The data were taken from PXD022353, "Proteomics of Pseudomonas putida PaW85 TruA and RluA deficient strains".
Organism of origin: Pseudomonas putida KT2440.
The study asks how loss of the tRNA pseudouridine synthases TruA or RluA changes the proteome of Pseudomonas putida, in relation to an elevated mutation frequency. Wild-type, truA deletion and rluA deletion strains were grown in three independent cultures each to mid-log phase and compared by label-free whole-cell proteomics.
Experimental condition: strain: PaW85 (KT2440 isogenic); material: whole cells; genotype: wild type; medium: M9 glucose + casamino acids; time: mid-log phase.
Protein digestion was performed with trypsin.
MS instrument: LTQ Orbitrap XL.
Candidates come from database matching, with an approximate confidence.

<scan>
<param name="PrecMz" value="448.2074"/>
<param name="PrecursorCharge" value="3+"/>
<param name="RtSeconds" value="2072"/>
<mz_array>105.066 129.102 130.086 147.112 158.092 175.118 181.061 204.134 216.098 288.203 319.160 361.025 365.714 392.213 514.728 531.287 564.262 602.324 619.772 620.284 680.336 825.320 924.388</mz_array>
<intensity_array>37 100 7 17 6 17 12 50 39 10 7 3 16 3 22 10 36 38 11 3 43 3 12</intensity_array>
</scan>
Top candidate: SQVTC[Carbamidomethyl]RYEDGK
ID confidence: 0.99
Chemical formula: C54H87N17O21S; Theoretical neutral mass: 1341.5983 Da; Matched intensity: 58%; Bond coverage: 5 of 10; Taxon: Pseudomonas putida; Measured neutral mass: 1341.600 Da; Order not shown by the fragments: S1-Q2, T4-E8
Assigned peaks: 129.102 = y1-H2O, 204.134 = y2, 216.098 = b2, 564.262 = y9++, 514.728 = y8++, 147.112 = y1, 619.772 = y10-NH3++, 319.160 = y3, 130.086 = y1-NH3